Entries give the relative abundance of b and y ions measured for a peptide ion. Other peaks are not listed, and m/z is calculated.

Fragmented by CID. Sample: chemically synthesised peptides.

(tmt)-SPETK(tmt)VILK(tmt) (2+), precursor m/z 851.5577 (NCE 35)
- 693.460 (100) [y8(2+)]
- 376.276 (64) [y1]
- 602.444 (48) [y3]
- 1326.840 (33) [b8]
- 489.360 (31) [y2]
- 1385.913 (28) [y8]
- 1100.672 (23) [b6]
- 580.413 (20) [y6(2+)]
- 1213.756 (20) [b7]
- 663.924 (16) [b8(2+)]
- 607.381 (15) [b7(2+)]
- 701.512 (15) [y4]
- 317.202 (13) [b1]
- 543.298 (11) [b3]
- 529.889 (9) [y5(2+)]
- 550.839 (9) [b6(2+)]
- 1159.818 (9) [y6]
- 501.305 (8) [b5(2+)]
- 414.255 (6) [b2]
- 644.345 (6) [b4]
- 1058.770 (4) [y5]

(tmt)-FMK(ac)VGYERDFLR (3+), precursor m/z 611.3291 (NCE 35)
- 699.358 (100) [b9(2+)]
- 829.434 (48) [b11(2+)]
- 435.271 (36) [y3]
- 772.892 (34) [b10(2+)]
- 353.703 (15) [y5(2+)]
- 678.385 (15) [b3]
- 728.374 (10) [y11(2+)]
- 777.453 (9) [b4]
- 550.298 (7) [y4]
- 641.844 (7) [b8(2+)]
- 834.474 (7) [b5]
- 377.239 (6) [b1]
- 835.442 (5) [y6]
- 418.225 (4) [y6(2+)]
- 508.279 (4) [b2]
- 175.119 (3) [y1]
- 339.696 (3) [b3(2+)]
- 528.267 (3) [y8(2+)]
- 997.538 (3) [b6]
- 1126.580 (3) [b7]
- 288.203 (2) [y2]
- 499.756 (2) [y7(2+)]
- 577.801 (2) [y9(2+)]
- 662.854 (2) [y10(2+)]
- 706.399 (2) [y5]
- 998.505 (2) [y7]
- 563.794 (1) [b7(2+)]

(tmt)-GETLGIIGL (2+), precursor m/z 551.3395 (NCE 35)
- 800.472 (100) [b6]
- 302.207 (38) [y3]
- 913.556 (18) [b7]
- 472.313 (9) [y5]
- 189.123 (7) [y2]
- 970.577 (7) [b8]
- 416.234 (4) [b2]
- 630.366 (4) [b4]
- 687.387 (4) [b5]
- 517.282 (2) [b3]

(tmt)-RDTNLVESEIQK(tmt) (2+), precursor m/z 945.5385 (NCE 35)
- 928.541 (100) [b6]
- 833.493 (93) [y5]
- 1057.584 (90) [b7]
- 1389.779 (60) [y10]
- 1273.659 (53) [b9]
- 1514.801 (53) [b11]
- 962.536 (45) [y6]
- 617.418 (43) [y3]
- 376.276 (40) [y1]
- 501.298 (40) [b2]
- 504.334 (36) [y2]
- 1061.604 (29) [y7]
- 386.271 (28) [b1]
- 1504.806 (24) [y11]
- 757.904 (22) [b11(2+)]
- 829.473 (19) [b5]
- 693.875 (14) [b10(2+)]
- 1386.743 (14) [b10]
- 716.389 (12) [b4]
- 1174.688 (12) [y8]
- 746.461 (10) [y4]
- 637.333 (9) [b9(2+)]
- 1288.731 (9) [y9]
- 644.869 (7) [y9(2+)]
- 1144.616 (3) [b8]
- 529.296 (2) [b7(2+)]
- 531.306 (2) [y7(2+)]
- 587.848 (2) [y8(2+)]

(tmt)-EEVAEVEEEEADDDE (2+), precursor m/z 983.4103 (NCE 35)
- 886.472 (100) [b6]
- 1080.349 (63) [y9]
- 1273.600 (56) [b9]
- 1015.515 (52) [b7]
- 787.404 (48) [b5]
- 1144.557 (47) [b8]
- 951.306 (46) [y8]
- 1402.642 (44) [b10]
- 693.221 (33) [y6]
- 822.264 (32) [y7]
- 1179.417 (29) [y10]
- 587.324 (24) [b3]
- 1473.679 (23) [b11]
- 564.178 (22) [y5]
- 658.361 (21) [b4]
- 1379.497 (15) [y12]
- 1308.460 (12) [y11]
- 1588.706 (12) [b12]
- 488.255 (10) [b2]
- 493.141 (10) [y4]
- 378.114 (5) [y3]
- 1703.733 (4) [b13]
- 359.213 (3) [b1]
- 1478.565 (3) [y13]
- 1607.608 (1) [y14]

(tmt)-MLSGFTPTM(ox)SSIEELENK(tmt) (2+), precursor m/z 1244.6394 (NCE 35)
- 866.464 (100) [b6]
- 765.417 (60) [b5]
- 1622.814 (60) [y12]
- 1190.647 (50) [y8]
- 618.348 (30) [b4]
- 990.531 (30) [y6]
- 1211.600 (30) [b9]
- 474.295 (20) [b2]
- 490.319 (20) [y2]
- 561.327 (20) [b3]
- 619.361 (20) [y3]
- 732.445 (20) [y4]
- 861.488 (20) [y5]
- 1277.679 (20) [y9]
- 1723.862 (20) [y13]
- 862.435 (10) [y13(2+)]
- 1064.565 (10) [b8]
- 1103.615 (10) [y7]

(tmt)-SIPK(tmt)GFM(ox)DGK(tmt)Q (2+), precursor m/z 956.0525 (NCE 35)
- 561.356 (100) [y3]
- 1350.749 (56) [b8]
- 883.018 (44) [b10(2+)]
- 741.413 (33) [y9(2+)]
- 1481.819 (33) [y9]
- 430.286 (22) [b2]
- 676.383 (22) [y4]
- 797.955 (11) [y10(2+)]
- 884.597 (11) [b4]

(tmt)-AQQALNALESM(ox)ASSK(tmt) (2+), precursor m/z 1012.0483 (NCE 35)
- 855.489 (100) [b6]
- 1168.652 (75) [b9]
- 463.308 (50) [y2]
- 628.362 (50) [b4]
- 741.446 (50) [b5]
- 926.526 (50) [b7]
- 1039.610 (50) [b8]
- 557.324 (25) [b3]
- 621.377 (25) [y4]
- 984.487 (25) [y7]
- 1282.651 (25) [y10]
- 1560.789 (25) [b13]

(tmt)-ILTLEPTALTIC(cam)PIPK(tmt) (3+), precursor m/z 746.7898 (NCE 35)
- 683.465 (100) [y4]
- 843.496 (98) [y5]
- 473.328 (85) [y2]
- 422.252 (35) [y5(2+)]
- 376.276 (25) [y1]
- 1395.866 (25) [b11]
- 997.613 (18) [b7]
- 720.428 (15) [y11(2+)]
- 799.513 (12) [b5]
- 956.580 (12) [y6]
- 1181.734 (12) [b9]
- 529.318 (10) [y7(2+)]
- 342.236 (8) [y4(2+)]
- 343.254 (8) [b1]
- 478.794 (8) [y6(2+)]
- 585.860 (8) [y8(2+)]
- 586.413 (8) [y3]
- 1282.782 (8) [b10]
- 1555.897 (8) [b12]
- 670.470 (5) [b4]
- 1057.628 (5) [y7]
- 1068.650 (5) [b8]
- 456.338 (2) [b2]
- 621.378 (2) [y9(2+)]
- 671.902 (2) [y10(2+)]
- 896.565 (2) [b6]
- 948.557 (2) [y15(2+)]

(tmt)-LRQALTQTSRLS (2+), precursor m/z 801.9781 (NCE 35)
- 692.915 (100) [b10(2+)]
- 749.457 (60) [b11(2+)]
- 1104.601 (11) [y10]
- 571.348 (7) [b8(2+)]
- 614.864 (6) [b9(2+)]
- 630.855 (6) [y11(2+)]
- 976.542 (6) [y9]
- 499.355 (5) [b2]
- 563.315 (5) [y5]
- 691.373 (5) [y6]
- 1040.641 (5) [b7]
- 1141.689 (5) [b8]
- 811.535 (4) [b5]
- 905.505 (4) [y8]
- 343.254 (3) [b1]
- 520.824 (3) [b7(2+)]
- 627.414 (3) [b3]
- 1228.721 (3) [b9]
- 456.795 (2) [b6(2+)]
- 462.267 (2) [y4]
- 698.451 (2) [b4]
- 912.583 (2) [b6]
- 1260.702 (2) [y11]

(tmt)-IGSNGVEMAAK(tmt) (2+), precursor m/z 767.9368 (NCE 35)
- 1192.619 (100) [y10]
- 649.390 (77) [y4]
- 886.483 (75) [b7]
- 376.276 (74) [y1]
- 1159.598 (55) [b10]
- 778.433 (43) [y5]
- 1088.561 (43) [b9]
- 447.313 (40) [y2]
- 934.523 (40) [y7]
- 343.254 (39) [b1]
- 518.350 (37) [y3]
- 1017.524 (35) [b8]
- 601.351 (34) [b4]
- 658.372 (25) [b5]
- 757.441 (25) [b6]
- 1048.566 (24) [y8]
- 487.308 (21) [b3]
- 400.276 (18) [b2]
- 1135.598 (17) [y9]
- 877.501 (11) [y6]
- 467.765 (1) [y7(2+)]
- 568.303 (1) [y9(2+)]
- 596.813 (1) [y10(2+)]

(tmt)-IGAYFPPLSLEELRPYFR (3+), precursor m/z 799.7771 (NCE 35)
- 1028.039 (100) [y17(2+)]
- 781.445 (94) [b5]
- 582.303 (39) [y4]
- 634.376 (34) [b4]
- 908.514 (22) [b14(2+)]
- 426.248 (21) [y6(2+)]
- 964.009 (21) [y15(2+)]
- 1112.106 (19) [b17(2+)]
- 471.313 (16) [b3]
- 808.943 (15) [y13(2+)]
- 999.528 (15) [y16(2+)]
- 343.254 (13) [b1]
- 760.417 (12) [y12(2+)]
- 490.769 (11) [y7(2+)]
- 882.478 (10) [y14(2+)]
- 400.276 (9) [b2]
- 851.489 (8) [y6]
- 1038.572 (8) [b16(2+)]
- 1417.793 (7) [b11]
- 655.349 (6) [y10(2+)]
- 1546.835 (5) [b12]
- 711.891 (4) [y11(2+)]
- 738.405 (4) [y5]
- 980.531 (4) [y7]
- 1088.634 (4) [b8]
- 243.129 (3) [y3(2+)]
- 555.291 (3) [y8(2+)]
- 611.833 (3) [y9(2+)]
- 1175.666 (3) [b9]
- 322.187 (2) [y2]
- 485.251 (2) [y3]
- 878.497 (2) [b6]
- 957.040 (2) [b15(2+)]
- 975.550 (2) [b7]
- 1109.574 (2) [y8]
- 1222.658 (2) [y9]
- 1309.690 (2) [y10]
- 1519.827 (2) [y12]
- 1616.880 (2) [y13]
- 1659.920 (2) [b13]
- 291.655 (1) [y4(2+)]